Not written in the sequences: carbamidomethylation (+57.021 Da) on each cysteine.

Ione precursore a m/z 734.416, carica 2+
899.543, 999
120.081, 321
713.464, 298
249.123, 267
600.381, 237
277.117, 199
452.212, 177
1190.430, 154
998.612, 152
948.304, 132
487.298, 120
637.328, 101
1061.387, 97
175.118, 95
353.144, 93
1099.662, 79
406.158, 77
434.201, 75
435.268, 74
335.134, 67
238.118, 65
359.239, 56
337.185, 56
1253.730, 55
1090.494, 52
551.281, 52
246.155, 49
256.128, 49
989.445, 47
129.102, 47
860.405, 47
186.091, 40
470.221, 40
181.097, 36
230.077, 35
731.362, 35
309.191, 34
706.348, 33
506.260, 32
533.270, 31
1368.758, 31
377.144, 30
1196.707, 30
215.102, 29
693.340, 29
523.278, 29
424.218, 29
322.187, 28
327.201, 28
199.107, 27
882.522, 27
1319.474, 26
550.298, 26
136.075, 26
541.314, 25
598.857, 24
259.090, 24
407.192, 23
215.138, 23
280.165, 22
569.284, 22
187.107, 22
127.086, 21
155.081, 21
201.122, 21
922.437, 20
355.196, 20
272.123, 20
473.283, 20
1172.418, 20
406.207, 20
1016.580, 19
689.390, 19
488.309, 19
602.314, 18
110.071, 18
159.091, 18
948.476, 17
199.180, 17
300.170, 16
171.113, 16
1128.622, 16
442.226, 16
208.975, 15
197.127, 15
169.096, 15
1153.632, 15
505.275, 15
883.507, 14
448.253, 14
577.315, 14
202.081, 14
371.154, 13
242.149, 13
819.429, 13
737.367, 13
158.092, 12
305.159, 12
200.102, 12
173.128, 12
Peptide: VDGPTVWLLQLAR
Estimated probability: 99%
Explained intensity: 51%
Bond coverage: 12 of 12
Protein match: F-box only protein 17 (FBXO17, Q96EF6)
Species: Homo sapiens
Order taken from the database: none
Assigned peaks: y1 175.118, y2 246.155, y3 359.239, y4 487.298, y5 600.381, y6 713.464, y7 899.543, y8 998.612, y9 1099.662, y10 1196.707, y10^2 598.857, y11 1253.730, y12 1368.758, b2 215.102, b3 272.123, b5 470.221, y1-NH3 158.092, y7-NH3 882.522, b5-H2O 452.212, b6-H2O 551.281, a2 187.107, a5 442.226, int. GP-CO 127.086, int. GP 155.081, int. PT-CO 171.113, int. TV-CO 173.128, int. PT-H2O 181.097, int. PT 199.107, int. TV 201.122, int. GPT-H2O 238.118, int. LQ 242.149, int. GPT 256.128, int. WL 300.170, int. GPTV 355.196, int. DGPT 371.154, int. WLLQ 541.314, Imm-W 159.091

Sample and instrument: Organism of origin: Homo sapiens. Ions fragmented via HCD.